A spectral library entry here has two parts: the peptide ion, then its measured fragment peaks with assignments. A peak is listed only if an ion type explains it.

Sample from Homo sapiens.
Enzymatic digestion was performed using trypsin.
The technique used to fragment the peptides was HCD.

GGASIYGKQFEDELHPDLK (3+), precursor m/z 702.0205
101.07 221 Q immonium
102.06 249 E immonium
110.07 999 H immonium
120.08 625 F immonium
129.10 752 y1-H2O
130.09 163 y1-NH3
136.08 881 Y immonium
147.11 386 y1
173.13 312 int SI-CO
186.09 268 b3
186.12 150 int GK
201.12 191 int SI
251.15 172 int LH
255.11 295 b4-H2O
260.20 805 y2
273.12 284 b4
368.19 218 b5-H2O
472.28 500 y4
609.34 151 y5
778.39 180 y13^2
859.92 439 y14^2
916.46 112 y15^2
922.93 254 b17^2
966.49 157 y8
Reliability: 0.99

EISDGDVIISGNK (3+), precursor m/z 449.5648
129.10 553 y1-H2O
130.09 80 y1-NH3
145.06 68 int SG
147.11 184 y1
173.06 61 int DG
175.07 97 int SD-CO
199.18 180 int II-CO
201.12 89 int IS
203.07 233 int SD
215.14 318 a2
225.12 95 b2-H2O
227.18 61 int II
243.13 68 b2
244.13 112 y2-NH3
259.10 61 int SGN
260.09 144 int SDG
261.16 192 y2
288.08 153 int DGD
312.16 106 b3-H2O
318.18 266 y3
375.12 493 int SDGD
388.18 66 y4-NH3
405.21 999 y4
518.29 880 y5
599.23 143 b6-H2O
617.24 148 b6
631.38 246 y6
698.30 59 b7-H2O
716.31 97 b7
Reliability: 0.99

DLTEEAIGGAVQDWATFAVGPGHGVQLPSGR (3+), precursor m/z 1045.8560
201.12 177 a2
229.12 147 b2
231.10 167 int TE
312.15 166 b3-H2O
330.13 154 int EEA
330.17 124 b3
360.14 209 int TEE
416.22 467 y4
431.18 190 int TEEA
441.20 195 b4-H2O
529.31 118 y5
570.24 151 b5-H2O
581.31 127 y12^2
588.25 186 b5
641.28 382 b6-H2O
657.37 112 y6
659.29 607 b6
754.36 125 b7-H2O
772.37 134 b7
813.46 239 y8
918.98 171 y18^2
919.48 225 y18^2 isotope
1040.52 210 y20^2
1090.06 215 y21^2
1104.59 286 y11
1125.57 104 y22^2
1154.08 285 y23^2
1161.61 799 y12
1182.60 999 y24^2
1239.15 271 y25^2
1239.64 472 y25^2 isotope
1260.68 245 y13
1331.71 225 y14
1478.78 116 y15
1579.83 142 y16
1650.87 96 y17
Reliability: 0.99

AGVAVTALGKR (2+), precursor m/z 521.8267
143.12 54 int VA-CO
171.11 71 int VA
175.12 134 y1
200.14 30 a3
228.14 425 b3
271.18 123 a4
299.17 370 b4
323.21 67 y6^2
327.20 33 int GVAV
360.24 122 y3
370.25 108 a5
372.74 92 y7^2
398.24 46 b5
408.26 225 y8^2
457.80 78 y9^2
473.32 147 y4
486.31 66 y10^2
512.82 37 p-H2O^2
544.36 260 y5
628.39 35 y6-NH3
645.41 999 y6
744.48 612 y7
815.52 583 y8
Reliability: 0.99

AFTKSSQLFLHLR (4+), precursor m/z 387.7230
110.07 56 H immonium
120.08 999 F immonium
147.08 124 int SS-CO
175.07 93 int SS
175.12 162 y1
191.12 316 a2
213.14 94 y3^2
216.10 37 int SQ
230.15 48 int TK
251.15 80 int LH
288.20 171 y2
303.13 36 int SSQ
343.21 50 y5^2
408.24 40 y3-NH3
416.21 34 int SSQL
425.26 354 y3
455.27 39 y7-NH3^2
538.35 420 y4
550.81 51 y9^2
685.42 399 y5
798.50 148 y6
1100.62 31 y9
Reliability: 0.99